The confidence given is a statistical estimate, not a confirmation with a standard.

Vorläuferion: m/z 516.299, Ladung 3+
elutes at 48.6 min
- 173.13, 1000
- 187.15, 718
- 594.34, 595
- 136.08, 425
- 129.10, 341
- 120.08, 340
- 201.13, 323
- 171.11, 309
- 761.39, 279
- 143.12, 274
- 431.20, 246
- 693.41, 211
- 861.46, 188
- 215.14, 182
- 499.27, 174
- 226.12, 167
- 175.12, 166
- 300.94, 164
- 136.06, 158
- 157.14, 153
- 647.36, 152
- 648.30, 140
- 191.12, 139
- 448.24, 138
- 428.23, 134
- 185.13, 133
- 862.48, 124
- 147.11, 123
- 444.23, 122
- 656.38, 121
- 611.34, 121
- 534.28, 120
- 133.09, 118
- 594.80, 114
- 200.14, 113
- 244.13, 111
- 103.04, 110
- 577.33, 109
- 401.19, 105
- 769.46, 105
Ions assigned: 187.15 a2, 594.34 y5, 136.08 imm Y, 129.10 y1-H2O, 693.41 y6, 215.14 b2, 147.11 y1
Best hit: TLTVYYIVPNHVK
Probability correct: 90%
Elemental formula: C74H115N17O19; Theoretical neutral mass: 1545.8555 Da; Explained intensity: 29%; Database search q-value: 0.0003; Precursor neutral mass: 1545.875 Da

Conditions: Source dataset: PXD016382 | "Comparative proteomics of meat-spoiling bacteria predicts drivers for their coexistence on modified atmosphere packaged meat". The sample: material: bacterial cells; medium: meat simulation medium; time: exponential growth phase. Enzyme used for proteolysis: trypsin. Which instrument and fragmentation? Q Exactive HF-X and HCD.